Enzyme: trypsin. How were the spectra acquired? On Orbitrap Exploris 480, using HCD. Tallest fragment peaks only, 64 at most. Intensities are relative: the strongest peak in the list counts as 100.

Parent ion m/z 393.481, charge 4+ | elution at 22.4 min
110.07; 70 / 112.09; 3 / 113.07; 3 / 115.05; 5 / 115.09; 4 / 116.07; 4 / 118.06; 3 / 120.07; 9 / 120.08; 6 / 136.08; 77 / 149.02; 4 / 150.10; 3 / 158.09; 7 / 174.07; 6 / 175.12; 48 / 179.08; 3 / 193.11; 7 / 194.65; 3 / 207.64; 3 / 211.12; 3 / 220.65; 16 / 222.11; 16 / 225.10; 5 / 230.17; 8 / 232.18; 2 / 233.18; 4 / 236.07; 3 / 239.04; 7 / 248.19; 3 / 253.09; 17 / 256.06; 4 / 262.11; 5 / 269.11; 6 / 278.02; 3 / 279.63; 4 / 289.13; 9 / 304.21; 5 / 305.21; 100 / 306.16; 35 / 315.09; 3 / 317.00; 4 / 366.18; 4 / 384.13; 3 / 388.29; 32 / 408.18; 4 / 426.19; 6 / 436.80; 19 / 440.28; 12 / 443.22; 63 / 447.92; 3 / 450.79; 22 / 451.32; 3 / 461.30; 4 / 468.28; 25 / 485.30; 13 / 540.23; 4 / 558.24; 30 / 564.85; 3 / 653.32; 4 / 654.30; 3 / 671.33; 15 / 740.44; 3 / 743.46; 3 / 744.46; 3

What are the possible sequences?
[+304.2071]-YK[+304.2071]LDHMR (confidence 0.99)

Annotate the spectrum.
175.12 [y1], 306.16 [y2], 443.22 [y3], 222.11 [y3++], 558.24 [y4], 279.63 [y4++], 671.33 [y5], 468.28 [b1], 450.79 [b2++], 564.85 [b4++], 158.09 [y1-NH3], 289.13 [y2-NH3], 426.19 [y3-NH3], 540.23 [y4-H2O], 653.32 [y5-H2O], 654.30 [y5-NH3], 440.28 [a1], 225.10 [internal-DH-CO], 253.09 [internal-DH], 269.11 [internal-HM], 366.18 [internal-LDH], 384.13 [internal-DHM], 110.07 [immonium H], 112.09 [immonium R-NH3], 136.08 [immonium Y], 305.21 [intact tag]

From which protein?
General transcription factor IIE subunit 1 (GTF2E1, P29083), residues 105 to 111.

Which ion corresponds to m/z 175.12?
m/z 175.12 is identified as y1, representing the last residue (R), charge 1+.